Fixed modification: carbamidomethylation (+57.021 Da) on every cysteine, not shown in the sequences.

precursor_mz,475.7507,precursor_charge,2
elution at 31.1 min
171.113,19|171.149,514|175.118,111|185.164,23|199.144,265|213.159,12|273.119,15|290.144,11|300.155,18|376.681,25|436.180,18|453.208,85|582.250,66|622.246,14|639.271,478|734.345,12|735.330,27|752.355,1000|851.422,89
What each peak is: 752.355 = y6, 171.149 = a2, 639.271 = y5, 199.144 = b2, 175.118 = y1, 851.422 = y7, 453.208 = y3, 582.250 = y4, 735.330 = y6-NH3, 376.681 = y6(2+), 185.164 = internal VL-CO, 171.113 = internal LG, 300.155 = internal LGE, 436.180 = y3-NH3, 273.119 = y2-NH3, 622.246 = y5-NH3, 734.345 = y6-H2O, 213.159 = internal VL, 290.144 = y2
Putative peptide: VVLGEYDR
Probability correct: 0.99
Modifications: none
Molecular formula: C42H67N11O14
Calculated mass: 949.4869 Da
Bonds covered: 7 of 7
Precursor neutral mass: 949.487 Da

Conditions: The biological source of the sample is Homo sapiens. Note that fragmentation was by HCD.